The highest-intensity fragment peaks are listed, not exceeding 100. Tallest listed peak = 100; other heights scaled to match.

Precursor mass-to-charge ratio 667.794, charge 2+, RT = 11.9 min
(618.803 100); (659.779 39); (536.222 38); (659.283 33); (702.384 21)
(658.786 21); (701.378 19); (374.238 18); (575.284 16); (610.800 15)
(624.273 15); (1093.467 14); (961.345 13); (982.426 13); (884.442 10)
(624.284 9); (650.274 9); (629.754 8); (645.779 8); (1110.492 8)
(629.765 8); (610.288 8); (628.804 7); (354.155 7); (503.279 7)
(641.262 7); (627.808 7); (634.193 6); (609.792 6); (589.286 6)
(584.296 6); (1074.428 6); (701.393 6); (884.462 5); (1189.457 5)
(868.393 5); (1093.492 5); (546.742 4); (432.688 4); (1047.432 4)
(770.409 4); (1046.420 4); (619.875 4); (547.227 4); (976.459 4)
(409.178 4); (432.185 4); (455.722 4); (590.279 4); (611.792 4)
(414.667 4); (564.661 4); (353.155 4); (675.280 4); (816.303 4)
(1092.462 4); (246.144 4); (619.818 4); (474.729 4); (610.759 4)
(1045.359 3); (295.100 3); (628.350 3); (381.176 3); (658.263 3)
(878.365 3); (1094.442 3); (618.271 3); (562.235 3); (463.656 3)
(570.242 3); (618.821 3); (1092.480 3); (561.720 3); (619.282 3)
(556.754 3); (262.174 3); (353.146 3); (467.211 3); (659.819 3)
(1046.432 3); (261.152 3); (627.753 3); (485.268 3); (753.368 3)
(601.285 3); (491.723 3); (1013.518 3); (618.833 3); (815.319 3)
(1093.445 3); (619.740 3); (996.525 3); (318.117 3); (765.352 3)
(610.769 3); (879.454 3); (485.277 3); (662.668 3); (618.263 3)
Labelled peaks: 261.15 y2, 374.24 y3, 503.28 y4, 701.38 y6, 868.39 y7, 982.43 y8, 491.72 y8^2, 1110.49 y9, 624.27 y10^2, 353.16 b3, 634.19 b5, 961.35 b8, 1074.43 b9, 485.27 y4-H2O, 770.41 y7-H3PO4, 884.44 y8-H3PO4, 1092.48 y9-H2O, 1093.47 y9-NH3, 546.74 y9-H2O^2, 547.23 y9-NH3^2, 575.28 y10-H3PO4^2, 536.22 b5-H3PO4, 432.19 b8-H3PO4^2, 976.46 b9-H3PO4, 1046.43 a9, 618.80 parent-H3PO4^2, 658.79 parent-H2O^2, 659.28 parent-NH3^2, 659.78 parent-NH3^2 iso1
Proposed sequence: SHQNS[Phospho]PTELNK
Match confidence: 99%
Monoisotopic mass: 1333.5664 Da
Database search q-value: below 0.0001
Protein match: Retinoblastoma-like protein 2 (RBL2, Q08999)
Location: 948-958
Stretches of unproven order: P6-T7, N10-K11

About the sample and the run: The analysed material came from Homo sapiens. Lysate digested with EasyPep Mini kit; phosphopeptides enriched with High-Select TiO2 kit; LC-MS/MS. Enzyme used for proteolysis: trypsin.